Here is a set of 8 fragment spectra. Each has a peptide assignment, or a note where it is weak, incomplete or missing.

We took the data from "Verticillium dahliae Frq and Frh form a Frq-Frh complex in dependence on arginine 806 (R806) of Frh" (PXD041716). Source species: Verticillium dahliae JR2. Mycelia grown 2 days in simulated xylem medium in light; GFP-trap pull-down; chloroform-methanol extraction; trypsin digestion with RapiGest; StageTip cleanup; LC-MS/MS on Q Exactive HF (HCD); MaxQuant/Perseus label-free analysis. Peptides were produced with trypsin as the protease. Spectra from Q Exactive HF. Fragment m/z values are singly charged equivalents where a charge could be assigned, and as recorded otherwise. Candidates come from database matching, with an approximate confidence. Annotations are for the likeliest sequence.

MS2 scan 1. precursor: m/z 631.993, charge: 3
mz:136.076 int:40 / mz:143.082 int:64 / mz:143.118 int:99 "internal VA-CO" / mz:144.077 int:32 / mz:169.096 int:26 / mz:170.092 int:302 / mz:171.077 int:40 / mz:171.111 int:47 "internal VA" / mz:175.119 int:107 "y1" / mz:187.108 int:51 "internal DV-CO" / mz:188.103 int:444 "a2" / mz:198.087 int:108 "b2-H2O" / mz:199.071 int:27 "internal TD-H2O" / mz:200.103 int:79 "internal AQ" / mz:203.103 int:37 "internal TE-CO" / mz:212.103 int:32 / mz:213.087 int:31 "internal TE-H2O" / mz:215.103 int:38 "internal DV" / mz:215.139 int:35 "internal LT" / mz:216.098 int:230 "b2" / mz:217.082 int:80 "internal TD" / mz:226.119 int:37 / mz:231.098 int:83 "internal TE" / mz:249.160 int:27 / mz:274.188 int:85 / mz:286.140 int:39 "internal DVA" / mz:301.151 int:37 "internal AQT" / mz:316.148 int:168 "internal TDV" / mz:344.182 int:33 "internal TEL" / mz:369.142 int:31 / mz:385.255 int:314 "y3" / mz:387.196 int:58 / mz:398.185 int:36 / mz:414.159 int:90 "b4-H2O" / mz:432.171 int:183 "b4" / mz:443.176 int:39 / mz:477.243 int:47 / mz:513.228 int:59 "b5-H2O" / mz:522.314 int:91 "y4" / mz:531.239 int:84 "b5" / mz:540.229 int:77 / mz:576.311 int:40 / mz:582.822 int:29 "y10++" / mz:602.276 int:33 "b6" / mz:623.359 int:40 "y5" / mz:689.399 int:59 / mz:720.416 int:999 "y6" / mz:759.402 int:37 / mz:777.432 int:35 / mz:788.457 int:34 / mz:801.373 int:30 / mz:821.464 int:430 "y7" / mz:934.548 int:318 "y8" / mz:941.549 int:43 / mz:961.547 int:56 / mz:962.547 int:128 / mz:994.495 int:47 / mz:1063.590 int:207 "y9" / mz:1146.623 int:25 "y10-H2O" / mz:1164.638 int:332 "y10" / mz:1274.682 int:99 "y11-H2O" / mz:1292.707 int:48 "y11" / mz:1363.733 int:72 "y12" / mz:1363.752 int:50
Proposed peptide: (cam)-SATDVAQTELTPTHPIR
Match confidence: 0.70
Alternatives: none of these (0.30)

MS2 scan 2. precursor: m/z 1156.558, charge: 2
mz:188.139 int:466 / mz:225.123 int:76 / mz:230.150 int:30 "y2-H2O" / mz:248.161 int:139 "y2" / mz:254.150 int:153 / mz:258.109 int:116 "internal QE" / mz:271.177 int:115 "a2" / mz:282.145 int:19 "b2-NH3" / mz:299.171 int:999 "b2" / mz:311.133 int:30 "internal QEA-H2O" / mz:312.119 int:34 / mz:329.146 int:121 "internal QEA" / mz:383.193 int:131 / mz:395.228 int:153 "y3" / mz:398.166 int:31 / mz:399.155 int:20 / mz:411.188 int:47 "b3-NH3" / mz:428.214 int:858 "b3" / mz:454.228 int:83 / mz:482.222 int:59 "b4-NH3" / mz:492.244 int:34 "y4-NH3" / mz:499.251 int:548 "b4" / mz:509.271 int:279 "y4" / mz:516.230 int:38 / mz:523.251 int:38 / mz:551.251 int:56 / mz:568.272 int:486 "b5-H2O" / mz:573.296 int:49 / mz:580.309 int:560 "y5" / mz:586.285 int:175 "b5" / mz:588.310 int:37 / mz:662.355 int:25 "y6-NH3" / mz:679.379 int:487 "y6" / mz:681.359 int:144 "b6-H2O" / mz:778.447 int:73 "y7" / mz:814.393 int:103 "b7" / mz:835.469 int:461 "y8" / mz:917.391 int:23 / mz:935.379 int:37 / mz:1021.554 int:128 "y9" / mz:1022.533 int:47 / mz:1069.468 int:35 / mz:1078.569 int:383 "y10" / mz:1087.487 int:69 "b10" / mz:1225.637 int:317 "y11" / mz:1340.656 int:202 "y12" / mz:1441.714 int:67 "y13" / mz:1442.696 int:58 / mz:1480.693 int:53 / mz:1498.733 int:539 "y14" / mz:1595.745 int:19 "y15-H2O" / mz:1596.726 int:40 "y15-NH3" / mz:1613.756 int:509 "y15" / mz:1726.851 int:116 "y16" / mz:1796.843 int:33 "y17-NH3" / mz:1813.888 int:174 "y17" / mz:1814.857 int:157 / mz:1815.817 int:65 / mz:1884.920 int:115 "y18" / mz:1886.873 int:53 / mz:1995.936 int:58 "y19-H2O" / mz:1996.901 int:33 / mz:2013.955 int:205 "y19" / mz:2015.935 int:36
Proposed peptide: (cam)-LQEASLDGTDFGWGVVANFTK
Match confidence: 0.55
Alternatives: none of these (0.45)

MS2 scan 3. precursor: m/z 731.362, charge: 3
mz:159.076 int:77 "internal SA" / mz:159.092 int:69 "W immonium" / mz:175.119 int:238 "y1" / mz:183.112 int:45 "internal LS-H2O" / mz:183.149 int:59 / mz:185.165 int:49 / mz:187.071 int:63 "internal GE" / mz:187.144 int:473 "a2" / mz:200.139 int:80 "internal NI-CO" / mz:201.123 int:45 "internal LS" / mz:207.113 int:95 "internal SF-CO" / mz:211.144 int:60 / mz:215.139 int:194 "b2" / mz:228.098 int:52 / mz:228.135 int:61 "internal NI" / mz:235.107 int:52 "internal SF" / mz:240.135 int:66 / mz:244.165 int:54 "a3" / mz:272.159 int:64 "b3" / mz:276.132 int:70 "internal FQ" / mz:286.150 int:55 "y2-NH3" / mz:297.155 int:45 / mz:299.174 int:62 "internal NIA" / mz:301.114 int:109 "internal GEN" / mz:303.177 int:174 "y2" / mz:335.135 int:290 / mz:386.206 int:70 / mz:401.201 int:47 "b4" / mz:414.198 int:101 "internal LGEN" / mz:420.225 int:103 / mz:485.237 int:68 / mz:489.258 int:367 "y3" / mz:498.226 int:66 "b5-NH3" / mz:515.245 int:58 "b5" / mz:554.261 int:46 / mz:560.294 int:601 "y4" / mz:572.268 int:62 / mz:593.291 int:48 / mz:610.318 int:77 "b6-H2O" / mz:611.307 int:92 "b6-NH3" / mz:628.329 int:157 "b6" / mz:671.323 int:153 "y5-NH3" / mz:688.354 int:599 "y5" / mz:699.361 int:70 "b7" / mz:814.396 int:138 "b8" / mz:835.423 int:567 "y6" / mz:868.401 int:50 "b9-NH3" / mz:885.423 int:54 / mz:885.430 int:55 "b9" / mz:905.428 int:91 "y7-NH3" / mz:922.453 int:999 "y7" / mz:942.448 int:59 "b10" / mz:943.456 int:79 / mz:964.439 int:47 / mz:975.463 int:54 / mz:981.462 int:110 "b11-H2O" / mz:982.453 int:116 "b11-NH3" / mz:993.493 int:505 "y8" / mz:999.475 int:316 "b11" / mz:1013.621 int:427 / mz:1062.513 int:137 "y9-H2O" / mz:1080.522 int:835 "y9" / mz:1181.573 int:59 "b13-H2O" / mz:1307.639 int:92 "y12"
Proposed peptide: TLGENIADAGGLSASFQAWQR
Match confidence: 0.99

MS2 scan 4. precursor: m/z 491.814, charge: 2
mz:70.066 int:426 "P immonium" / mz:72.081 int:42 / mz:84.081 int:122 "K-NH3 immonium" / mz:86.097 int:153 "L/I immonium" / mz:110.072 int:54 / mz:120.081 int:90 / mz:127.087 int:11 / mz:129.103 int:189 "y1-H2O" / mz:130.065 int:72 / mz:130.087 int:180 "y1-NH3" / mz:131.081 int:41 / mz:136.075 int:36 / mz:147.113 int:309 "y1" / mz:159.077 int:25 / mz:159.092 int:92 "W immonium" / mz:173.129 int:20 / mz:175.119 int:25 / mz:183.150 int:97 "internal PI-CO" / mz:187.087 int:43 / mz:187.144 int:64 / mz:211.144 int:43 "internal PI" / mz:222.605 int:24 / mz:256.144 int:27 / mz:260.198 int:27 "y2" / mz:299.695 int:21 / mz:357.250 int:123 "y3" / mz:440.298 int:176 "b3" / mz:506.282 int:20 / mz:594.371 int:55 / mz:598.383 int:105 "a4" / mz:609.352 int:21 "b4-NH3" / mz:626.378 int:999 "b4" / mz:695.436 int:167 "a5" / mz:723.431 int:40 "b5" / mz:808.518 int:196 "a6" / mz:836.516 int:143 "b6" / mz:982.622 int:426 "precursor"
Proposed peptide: (cam)-RLLWPIK
Match confidence: 0.45
Alternatives: none of these (0.55)

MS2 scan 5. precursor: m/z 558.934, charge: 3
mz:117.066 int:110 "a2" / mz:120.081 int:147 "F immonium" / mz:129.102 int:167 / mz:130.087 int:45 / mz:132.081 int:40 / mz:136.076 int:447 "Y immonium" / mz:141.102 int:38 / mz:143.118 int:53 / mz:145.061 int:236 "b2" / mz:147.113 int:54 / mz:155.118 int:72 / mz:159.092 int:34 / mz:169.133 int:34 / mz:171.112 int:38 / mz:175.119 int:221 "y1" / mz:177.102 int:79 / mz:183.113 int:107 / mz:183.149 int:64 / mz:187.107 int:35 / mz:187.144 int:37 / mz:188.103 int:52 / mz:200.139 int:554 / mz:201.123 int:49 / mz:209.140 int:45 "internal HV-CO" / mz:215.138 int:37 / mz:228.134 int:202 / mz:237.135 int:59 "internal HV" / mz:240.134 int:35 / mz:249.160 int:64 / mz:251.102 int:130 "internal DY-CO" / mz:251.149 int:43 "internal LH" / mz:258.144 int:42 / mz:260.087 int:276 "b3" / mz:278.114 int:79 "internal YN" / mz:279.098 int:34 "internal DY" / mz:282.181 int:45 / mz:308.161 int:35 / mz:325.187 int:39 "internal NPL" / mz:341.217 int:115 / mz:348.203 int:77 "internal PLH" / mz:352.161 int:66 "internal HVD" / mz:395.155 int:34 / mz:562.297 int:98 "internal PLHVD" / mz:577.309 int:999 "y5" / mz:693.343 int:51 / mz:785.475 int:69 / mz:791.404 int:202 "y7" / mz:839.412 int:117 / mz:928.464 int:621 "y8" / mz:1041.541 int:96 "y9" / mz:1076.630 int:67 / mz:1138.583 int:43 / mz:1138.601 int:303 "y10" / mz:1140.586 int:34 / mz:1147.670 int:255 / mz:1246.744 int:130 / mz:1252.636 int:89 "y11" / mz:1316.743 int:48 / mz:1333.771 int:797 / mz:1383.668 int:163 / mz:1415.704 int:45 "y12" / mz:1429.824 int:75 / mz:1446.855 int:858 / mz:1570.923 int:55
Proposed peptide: SGDYNPLHVDPSFAR
Match confidence: 0.99

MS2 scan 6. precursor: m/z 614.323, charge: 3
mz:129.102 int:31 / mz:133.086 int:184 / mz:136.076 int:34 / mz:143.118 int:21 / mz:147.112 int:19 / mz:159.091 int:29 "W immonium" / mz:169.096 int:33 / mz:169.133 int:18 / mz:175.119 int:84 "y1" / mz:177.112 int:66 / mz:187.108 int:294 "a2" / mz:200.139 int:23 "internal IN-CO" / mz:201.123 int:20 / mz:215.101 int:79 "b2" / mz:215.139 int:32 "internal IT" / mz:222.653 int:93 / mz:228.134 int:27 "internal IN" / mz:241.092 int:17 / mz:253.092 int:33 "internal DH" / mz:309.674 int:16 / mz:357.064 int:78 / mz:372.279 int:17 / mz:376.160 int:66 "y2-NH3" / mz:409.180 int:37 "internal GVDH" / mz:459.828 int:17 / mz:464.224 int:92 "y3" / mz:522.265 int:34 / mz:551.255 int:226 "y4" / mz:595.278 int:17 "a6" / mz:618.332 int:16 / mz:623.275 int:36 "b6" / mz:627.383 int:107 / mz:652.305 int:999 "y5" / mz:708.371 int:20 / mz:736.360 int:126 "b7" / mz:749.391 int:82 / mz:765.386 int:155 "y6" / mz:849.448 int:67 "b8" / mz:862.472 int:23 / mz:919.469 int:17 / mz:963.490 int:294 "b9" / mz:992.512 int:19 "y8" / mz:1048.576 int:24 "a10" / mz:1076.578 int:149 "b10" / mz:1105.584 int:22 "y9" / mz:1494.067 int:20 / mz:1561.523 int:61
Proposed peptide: DVGVDHIINLITSAW(diox)R
Match confidence: 0.90

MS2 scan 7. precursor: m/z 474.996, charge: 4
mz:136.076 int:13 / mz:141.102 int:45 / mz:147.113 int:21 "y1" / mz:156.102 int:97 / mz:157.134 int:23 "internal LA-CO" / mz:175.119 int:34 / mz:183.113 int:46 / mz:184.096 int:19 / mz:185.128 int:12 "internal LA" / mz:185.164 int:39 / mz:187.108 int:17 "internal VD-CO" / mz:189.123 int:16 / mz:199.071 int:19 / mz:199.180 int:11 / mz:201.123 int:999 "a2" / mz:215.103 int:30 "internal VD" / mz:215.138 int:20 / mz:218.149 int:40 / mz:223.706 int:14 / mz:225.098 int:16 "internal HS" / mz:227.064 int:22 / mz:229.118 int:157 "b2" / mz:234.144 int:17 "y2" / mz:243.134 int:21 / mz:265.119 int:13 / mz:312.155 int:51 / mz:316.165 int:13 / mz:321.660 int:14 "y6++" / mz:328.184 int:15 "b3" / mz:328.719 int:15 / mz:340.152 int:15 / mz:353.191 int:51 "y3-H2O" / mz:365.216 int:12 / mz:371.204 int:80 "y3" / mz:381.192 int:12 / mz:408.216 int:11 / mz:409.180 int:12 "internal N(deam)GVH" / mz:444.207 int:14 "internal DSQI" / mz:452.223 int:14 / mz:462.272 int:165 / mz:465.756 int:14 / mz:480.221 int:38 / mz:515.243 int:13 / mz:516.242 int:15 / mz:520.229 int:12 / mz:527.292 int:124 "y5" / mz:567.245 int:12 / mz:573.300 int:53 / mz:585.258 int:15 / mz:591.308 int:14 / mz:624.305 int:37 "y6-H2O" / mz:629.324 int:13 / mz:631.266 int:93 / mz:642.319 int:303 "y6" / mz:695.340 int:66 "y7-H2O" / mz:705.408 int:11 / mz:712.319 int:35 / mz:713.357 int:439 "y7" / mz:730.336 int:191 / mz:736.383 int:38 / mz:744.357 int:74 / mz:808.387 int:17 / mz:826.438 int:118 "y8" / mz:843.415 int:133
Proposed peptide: DIVDGKDSQILAN(deam)GVHSK
Match confidence: 0.99

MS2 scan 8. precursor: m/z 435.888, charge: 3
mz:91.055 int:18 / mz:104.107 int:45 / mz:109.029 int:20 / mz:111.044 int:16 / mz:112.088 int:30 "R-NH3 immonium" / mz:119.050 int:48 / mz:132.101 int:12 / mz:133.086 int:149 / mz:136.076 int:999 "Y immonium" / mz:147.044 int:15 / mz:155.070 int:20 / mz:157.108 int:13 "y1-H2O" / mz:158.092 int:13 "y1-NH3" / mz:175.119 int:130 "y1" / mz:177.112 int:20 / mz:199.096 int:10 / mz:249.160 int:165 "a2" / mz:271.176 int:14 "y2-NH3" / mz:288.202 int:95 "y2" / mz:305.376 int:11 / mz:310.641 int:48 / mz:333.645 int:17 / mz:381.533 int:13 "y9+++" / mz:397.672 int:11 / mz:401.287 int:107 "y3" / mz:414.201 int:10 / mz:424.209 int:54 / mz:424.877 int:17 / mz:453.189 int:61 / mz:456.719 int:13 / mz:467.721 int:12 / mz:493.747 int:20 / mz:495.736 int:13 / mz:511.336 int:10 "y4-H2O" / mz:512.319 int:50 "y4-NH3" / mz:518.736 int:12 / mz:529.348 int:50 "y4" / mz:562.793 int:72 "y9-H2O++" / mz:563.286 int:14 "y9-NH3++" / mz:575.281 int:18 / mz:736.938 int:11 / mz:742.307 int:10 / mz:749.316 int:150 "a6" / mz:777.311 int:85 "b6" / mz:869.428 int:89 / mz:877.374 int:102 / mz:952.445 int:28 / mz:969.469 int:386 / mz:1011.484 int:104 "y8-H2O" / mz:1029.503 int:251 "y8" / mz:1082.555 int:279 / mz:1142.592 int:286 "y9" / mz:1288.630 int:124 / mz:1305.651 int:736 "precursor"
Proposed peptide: YLGYLEQLLR with a calcium ion in place of two protons (+37.947 Da) (unlocalised)
Match confidence: 0.90